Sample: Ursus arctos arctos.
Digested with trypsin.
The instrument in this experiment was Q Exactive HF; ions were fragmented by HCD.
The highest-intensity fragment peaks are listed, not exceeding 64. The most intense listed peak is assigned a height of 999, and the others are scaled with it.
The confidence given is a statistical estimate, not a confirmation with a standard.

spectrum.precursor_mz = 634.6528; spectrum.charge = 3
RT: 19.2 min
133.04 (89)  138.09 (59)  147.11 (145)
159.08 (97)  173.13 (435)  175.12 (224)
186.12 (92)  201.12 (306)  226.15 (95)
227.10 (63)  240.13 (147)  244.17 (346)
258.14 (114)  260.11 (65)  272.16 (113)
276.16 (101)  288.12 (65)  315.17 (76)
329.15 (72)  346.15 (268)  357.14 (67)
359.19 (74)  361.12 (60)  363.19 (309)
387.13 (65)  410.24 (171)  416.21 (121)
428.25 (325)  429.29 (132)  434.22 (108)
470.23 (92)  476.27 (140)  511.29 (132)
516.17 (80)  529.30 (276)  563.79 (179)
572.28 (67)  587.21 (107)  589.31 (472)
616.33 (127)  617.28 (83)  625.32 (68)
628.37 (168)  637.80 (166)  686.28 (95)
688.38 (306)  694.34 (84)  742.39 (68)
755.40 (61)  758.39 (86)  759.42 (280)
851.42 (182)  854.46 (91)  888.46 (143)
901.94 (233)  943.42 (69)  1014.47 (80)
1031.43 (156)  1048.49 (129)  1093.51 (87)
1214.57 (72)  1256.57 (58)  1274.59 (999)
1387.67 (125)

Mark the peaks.
133.04  Imm-C(cam)
147.11  y1
159.08  TG internal
173.13  a2
186.12  GK internal
201.12  b2
226.15  y2-H2O
227.10  PE internal
240.13  b3-H2O
244.17  y2
258.14  b3
260.11  VC[Carbamidomethyl] internal
288.12  TGE internal
315.17  GEK internal
346.15  C[Carbamidomethyl]GK internal
361.12  C[Carbamidomethyl]EA internal
387.13  PEC[Carbamidomethyl] internal
416.21  TGEK internal
428.25  GEKL internal
429.29  y4
516.17  PEC[Carbamidomethyl]E internal
587.21  PEC[Carbamidomethyl]EA internal
589.31  y5
628.37  b6
637.80  y11²⁺
686.28  PEC[Carbamidomethyl]EAV internal
688.38  y6
694.34  y12²⁺
742.39  y7-NH3
758.39  y13²⁺
759.42  y7
851.42  y15²⁺
854.46  b8
888.46  y8
901.94  y16²⁺
1048.49  y9
1214.57  b11
1256.57  y11-H2O
1274.59  y11
1387.67  y12

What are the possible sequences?
VTGEKLPEC[Carbamidomethyl]EAVC[Carbamidomethyl]GKPK
Probability: 0.99

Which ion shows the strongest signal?
Identity of m/z 1274.59: y11 - the last 11 residues (PECEAVCGKPK), charge 1+.

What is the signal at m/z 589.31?
The peak at m/z 589.31 is assigned to y5, which represents the last 5 residues (CGKPK), charge 1+.